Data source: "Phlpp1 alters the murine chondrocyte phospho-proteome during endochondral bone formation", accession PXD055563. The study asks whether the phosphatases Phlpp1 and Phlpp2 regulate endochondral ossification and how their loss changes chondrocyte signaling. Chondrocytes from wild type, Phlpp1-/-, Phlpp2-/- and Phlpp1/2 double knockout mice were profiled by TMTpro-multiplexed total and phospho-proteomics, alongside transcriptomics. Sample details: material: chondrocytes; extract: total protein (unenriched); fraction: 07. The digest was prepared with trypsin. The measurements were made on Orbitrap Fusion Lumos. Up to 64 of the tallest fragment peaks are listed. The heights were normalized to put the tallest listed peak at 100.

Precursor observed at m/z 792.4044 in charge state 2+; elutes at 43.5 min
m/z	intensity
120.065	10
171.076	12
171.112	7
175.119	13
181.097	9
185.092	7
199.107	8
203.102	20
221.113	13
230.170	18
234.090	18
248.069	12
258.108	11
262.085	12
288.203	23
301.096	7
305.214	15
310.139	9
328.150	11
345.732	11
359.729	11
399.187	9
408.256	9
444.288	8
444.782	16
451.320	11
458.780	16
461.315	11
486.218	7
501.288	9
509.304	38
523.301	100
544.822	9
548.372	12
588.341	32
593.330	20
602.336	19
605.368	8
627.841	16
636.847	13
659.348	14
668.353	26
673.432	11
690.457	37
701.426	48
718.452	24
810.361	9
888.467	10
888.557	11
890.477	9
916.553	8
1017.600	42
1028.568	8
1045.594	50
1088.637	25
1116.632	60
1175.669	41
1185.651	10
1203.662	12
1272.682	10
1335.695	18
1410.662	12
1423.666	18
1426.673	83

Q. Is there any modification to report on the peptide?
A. Yes, specifically a TMTpro tag on the N-terminus and carbamidomethylation on C10.

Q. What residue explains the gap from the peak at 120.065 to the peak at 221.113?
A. Peak-to-peak difference 101.048; matches threonine (T), residue mass 101.048.

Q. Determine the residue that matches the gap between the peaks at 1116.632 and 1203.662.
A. Measured gap 87.030 versus residue mass 87.032: a match to serine (S).

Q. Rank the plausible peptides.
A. [TMTpro]-RGSLPTEASC[Carbamidomethyl]TT, probability 99%

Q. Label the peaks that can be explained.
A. 523.301 is b7(2+) | 1116.632 is b8 | 1045.594 is b7 | 701.426 is b4-NH3 | 1017.600 is a7 | 1175.669 is a9 | 690.457 is a4 | 588.341 is b3-NH3 | 1088.637 is a8 | 718.452 is b4 | 593.330 is b9-H2O(2+) | 203.102 is y2-H2O | 602.336 is b9(2+) | 458.780 is b6(2+) | 305.214 is intact tag | 221.113 is y2 | 1203.662 is b9 | 888.557 is a6 | 461.315 is b1 | 328.150 is int PTE | 1185.651 is b9-H2O | 120.065 is y1 | 310.139 is int PTE-H2O | 399.187 is int PTEA | 916.553 is b6 | 1028.568 is b7-NH3 | 605.368 is b3 | 486.218 is int PTEAS

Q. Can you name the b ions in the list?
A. b1, b3, b4, b6, b7, b8 and b9.

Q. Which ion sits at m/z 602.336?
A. m/z 602.336 is due to b9(2+), that is, the first 9 residues (RGSLPTEAS), charge 2+.